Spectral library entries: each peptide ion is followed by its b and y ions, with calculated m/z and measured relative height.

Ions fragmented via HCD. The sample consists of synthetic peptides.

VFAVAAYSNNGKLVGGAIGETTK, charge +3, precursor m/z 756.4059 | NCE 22
147.11 6 y1
247.14 46 b2
318.18 52 b3
417.25 26 b4
488.29 13 b5
535.27 11 y5
559.32 14 b6
611.81 6 b12++
648.36 7 y6
668.36 24 b13++
717.89 11 b14++
722.39 8 b7
729.90 4 y15++
746.40 5 b15++
773.42 32 y16++
776.41 11 y8
833.44 49 y9
854.95 34 y17++
890.47 65 y18++
925.98 100 y19++
932.50 12 y10
975.52 35 y20++
1011.04 65 y21++
1045.59 5 y11

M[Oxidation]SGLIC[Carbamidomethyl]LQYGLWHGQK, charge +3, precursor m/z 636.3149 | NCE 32
147.11 23 y1
235.07 53 b2
275.17 5 y2
292.10 24 b3
328.17 4 y5++
332.19 41 y3
384.71 4 y6++
405.18 28 b4
413.22 13 y7++
469.25 55 y4
494.75 15 y8++
518.26 25 b5
558.78 5 y9++
615.32 21 y10++
655.33 46 y5
678.29 32 b6
695.34 54 y11++
751.88 30 y12++
768.42 18 y6
791.38 7 b7
808.42 10 y13++
825.44 99 y7
836.94 12 y14++
880.45 8 y15++
919.44 7 b8
988.50 100 y8
1116.56 28 y9
1229.64 21 y10
1389.67 14 y11

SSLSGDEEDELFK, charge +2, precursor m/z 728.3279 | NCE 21
147.11 14 y1
175.07 16 b2
288.16 24 b3
294.18 20 y2
375.19 42 b4
407.27 9 y3
432.21 5 b5
536.31 6 y4
541.24 1 y9++
547.24 10 b6
584.75 14 y10++
641.30 96 y11++
651.33 10 y5
676.28 6 b7
684.81 10 y12++
780.38 15 y6
805.32 3 b8
909.42 17 y7
920.35 2 b9
1024.45 20 y8
1049.39 3 b10
1081.47 72 y9
1162.47 4 b11
1168.50 100 y10
1281.58 9 y11
1309.54 5 b12

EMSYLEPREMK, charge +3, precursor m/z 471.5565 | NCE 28
147.11 46 y1
261.09 5 b2
278.15 17 y2
330.68 38 y5++
395.20 23 y6++
451.74 82 y7++
533.27 41 y8++
563.30 7 y4
576.79 100 y9++
642.31 10 y10++
660.35 49 y5
789.39 19 y6
902.48 17 y7
1006.47 3 b8

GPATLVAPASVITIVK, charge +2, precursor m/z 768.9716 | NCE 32
147.11 8 y1
155.08 44 b2
226.12 51 b3
246.18 12 y2
327.17 41 b4
359.27 6 y3
440.25 30 b5
460.31 31 y4
464.30 8 y9++
499.82 2 y10++
539.32 26 b6
549.35 2 y11++
573.40 16 y5
610.36 13 b7
672.47 3 y6
707.41 1 b8
759.50 6 y7
830.53 3 y8
865.48 1 b10
927.59 100 y9
964.55 1 b11
998.62 83 y10
1097.69 59 y11
1210.78 17 y12
1311.82 6 y13
1382.86 3 y14